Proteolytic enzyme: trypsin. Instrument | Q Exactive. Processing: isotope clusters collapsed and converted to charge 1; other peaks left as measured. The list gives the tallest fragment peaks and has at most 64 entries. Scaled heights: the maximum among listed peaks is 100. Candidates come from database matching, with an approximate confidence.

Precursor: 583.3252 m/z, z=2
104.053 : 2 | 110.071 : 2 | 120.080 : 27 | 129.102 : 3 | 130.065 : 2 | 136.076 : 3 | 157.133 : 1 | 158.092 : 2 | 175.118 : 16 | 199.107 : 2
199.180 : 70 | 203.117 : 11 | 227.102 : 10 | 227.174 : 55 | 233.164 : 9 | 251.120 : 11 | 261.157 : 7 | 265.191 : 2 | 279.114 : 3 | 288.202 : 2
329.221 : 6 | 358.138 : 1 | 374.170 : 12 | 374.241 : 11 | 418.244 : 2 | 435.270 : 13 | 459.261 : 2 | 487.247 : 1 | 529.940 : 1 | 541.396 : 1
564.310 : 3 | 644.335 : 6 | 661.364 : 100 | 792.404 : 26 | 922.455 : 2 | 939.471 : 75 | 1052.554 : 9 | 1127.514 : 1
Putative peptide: ILFMPEFLR
Probability: 99%
Other candidates: none
Modified residues: none
Formula: C57H88N12O12S
Theoretical neutral mass: 1164.6365 Da
Precursor mass error: -0.6 ppm
Intensity explained: 92%
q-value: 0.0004
Peak identities:
y5	661.364
y7	939.471
a2	199.180
b2	227.174
F immonium	120.080
y6	792.404
y1	175.118
y3	435.270
internal PEF	374.170
b3	374.241
internal FM-28	251.120
internal PE	227.102
y8	1052.554
internal LF-28	233.164
internal LF	261.157
y5-17	644.335
y4	564.310
internal FM	279.114
internal PE-28	199.107
y3-17	418.244
y2	288.202
y1-17	158.092
M immonium	104.053